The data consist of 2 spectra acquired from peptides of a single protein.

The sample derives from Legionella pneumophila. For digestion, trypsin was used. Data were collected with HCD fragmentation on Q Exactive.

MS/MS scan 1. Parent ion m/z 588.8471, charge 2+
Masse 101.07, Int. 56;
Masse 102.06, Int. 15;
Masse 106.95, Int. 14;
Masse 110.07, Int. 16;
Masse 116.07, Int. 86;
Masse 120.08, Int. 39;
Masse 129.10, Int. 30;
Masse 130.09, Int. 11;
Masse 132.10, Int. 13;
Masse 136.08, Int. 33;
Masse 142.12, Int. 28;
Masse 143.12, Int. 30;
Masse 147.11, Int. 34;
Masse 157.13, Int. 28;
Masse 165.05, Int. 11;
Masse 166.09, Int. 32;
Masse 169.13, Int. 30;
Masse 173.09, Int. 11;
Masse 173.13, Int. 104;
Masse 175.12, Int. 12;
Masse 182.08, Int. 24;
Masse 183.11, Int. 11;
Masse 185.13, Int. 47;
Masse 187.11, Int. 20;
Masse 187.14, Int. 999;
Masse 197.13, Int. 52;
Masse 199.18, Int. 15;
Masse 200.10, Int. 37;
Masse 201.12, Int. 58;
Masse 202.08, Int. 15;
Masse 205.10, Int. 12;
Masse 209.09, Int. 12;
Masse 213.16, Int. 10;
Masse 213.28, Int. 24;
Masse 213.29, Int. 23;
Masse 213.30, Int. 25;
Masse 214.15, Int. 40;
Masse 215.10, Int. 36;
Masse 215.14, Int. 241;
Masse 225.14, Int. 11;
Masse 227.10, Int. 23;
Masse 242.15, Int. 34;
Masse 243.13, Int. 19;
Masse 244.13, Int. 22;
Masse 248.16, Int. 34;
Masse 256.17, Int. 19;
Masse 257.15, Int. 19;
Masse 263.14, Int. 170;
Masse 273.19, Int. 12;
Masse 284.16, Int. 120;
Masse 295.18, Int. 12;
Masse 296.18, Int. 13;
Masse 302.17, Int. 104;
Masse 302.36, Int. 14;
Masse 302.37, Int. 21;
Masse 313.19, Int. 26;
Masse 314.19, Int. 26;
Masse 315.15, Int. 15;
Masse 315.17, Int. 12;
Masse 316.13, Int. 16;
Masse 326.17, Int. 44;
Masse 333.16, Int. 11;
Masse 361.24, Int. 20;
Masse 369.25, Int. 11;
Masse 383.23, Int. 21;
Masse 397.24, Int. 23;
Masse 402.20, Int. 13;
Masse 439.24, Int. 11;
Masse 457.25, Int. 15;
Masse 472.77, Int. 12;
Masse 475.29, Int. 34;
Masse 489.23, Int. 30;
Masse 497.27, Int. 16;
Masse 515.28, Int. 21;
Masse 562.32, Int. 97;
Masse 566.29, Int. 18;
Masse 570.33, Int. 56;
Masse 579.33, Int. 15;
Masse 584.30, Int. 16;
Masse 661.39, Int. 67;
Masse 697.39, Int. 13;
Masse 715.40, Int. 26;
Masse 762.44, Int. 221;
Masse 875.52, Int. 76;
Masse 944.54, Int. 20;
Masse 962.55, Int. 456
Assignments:
| m/z | ion |
|---|---|
| 129.10 | y(1)-H2O |
| 130.09 | y(1)-NH3 |
| 147.11 | y(1) |
| 173.13 | internal IS-CO |
| 183.11 | internal IS-H2O |
| 187.11 | internal VS |
| 187.14 | a(2) |
| 197.13 | b(2)-H2O |
| 201.12 | internal IS |
| 202.08 | internal SN |
| 215.14 | b(2) |
| 248.16 | y(2) |
| 284.16 | b(3)-H2O |
| 302.17 | b(3) |
| 315.17 | internal SNI |
| 361.24 | y(3) |
| 397.24 | b(4)-H2O |
| 402.20 | internal TVSN |
| 472.77 | y(9)-H2O++ |
| 475.29 | y(4) |
| 562.32 | y(5) |
| 661.39 | y(6) |
| 762.44 | y(7) |
| 875.52 | y(8) |
| 944.54 | y(9)-H2O |
| 962.55 | y(9) |
Candidates, best first:
- TISITVSNITK, very high

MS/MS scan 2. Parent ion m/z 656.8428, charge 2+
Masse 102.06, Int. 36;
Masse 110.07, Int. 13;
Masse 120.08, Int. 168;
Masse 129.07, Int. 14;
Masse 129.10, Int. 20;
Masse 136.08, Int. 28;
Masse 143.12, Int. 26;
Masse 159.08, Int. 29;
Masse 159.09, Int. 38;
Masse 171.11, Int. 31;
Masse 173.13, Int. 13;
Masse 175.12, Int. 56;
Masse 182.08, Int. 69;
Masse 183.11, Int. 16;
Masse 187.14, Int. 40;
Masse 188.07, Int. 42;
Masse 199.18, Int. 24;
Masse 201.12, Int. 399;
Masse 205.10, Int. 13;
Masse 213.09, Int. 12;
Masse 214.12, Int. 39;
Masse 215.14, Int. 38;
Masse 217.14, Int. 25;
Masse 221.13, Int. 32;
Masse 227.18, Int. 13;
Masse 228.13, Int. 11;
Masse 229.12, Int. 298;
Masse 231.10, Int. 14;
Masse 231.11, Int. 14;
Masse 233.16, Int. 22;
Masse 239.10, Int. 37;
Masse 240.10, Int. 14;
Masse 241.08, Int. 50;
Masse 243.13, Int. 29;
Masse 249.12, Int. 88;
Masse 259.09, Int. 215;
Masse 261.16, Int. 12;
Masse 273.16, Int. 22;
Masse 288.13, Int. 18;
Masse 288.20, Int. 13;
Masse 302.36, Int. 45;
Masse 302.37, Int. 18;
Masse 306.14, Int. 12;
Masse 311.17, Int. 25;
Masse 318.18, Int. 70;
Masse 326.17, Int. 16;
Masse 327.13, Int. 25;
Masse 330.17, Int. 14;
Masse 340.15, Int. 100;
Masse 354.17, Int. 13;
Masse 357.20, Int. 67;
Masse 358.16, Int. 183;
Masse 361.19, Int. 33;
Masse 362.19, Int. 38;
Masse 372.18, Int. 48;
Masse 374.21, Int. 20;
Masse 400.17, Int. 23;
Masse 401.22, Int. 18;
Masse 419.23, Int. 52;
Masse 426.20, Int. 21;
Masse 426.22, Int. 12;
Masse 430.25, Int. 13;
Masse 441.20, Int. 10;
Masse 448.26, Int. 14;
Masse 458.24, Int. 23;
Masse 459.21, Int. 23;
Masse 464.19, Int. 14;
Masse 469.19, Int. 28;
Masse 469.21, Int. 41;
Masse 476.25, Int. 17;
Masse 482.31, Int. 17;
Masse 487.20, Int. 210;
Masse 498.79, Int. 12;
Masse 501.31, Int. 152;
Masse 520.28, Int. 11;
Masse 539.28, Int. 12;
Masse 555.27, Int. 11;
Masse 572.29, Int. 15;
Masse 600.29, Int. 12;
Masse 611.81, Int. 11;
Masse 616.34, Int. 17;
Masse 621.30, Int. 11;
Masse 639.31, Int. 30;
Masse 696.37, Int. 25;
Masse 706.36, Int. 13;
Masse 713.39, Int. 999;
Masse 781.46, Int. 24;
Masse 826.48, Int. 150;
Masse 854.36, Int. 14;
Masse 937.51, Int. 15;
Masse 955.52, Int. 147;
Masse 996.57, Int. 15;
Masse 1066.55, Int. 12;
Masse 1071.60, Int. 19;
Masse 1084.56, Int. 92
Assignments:
| m/z | ion |
|---|---|
| 102.06 | Imm-E |
| 175.12 | y(1) |
| 201.12 | a(2) |
| 213.09 | internal PD |
| 214.12 | internal NV |
| 215.14 | internal LE-CO |
| 229.12 | b(2) |
| 231.10 | internal EE-CO |
| 241.08 | internal EE-H2O |
| 243.13 | internal LE |
| 259.09 | internal EE |
| 288.20 | y(2) |
| 326.17 | internal IPD |
| 327.13 | internal PDN |
| 330.17 | a(3) |
| 340.15 | b(3)-H2O |
| 354.17 | internal LEE-H2O |
| 357.20 | y(6)++ |
| 358.16 | b(3) |
| 372.18 | internal LEE |
| 426.20 | internal PDNV |
| 459.21 | a(4) |
| 469.19 | b(4)-H2O |
| 487.20 | b(4) |
| 501.31 | y(4) |
| 539.28 | internal PDNVL |
| 572.29 | a(5) |
| 600.29 | b(5) |
| 616.34 | y(5) |
| 696.37 | y(6)-NH3 |
| 713.39 | y(6) |
| 826.48 | y(7) |
| 937.51 | y(8)-H2O |
| 955.52 | y(8) |
| 1066.55 | y(9)-H2O |
| 1084.56 | y(9) |
Candidates, best first:
- DLEEIPDNVLR, very high

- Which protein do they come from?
  Lon protease (lon, A0A128JGR0).

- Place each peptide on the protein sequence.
  TISITVSNITK (579-589), DLEEIPDNVLR (755-765).

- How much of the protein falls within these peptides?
  They cover 3% of the protein, 22 of its 816 residues.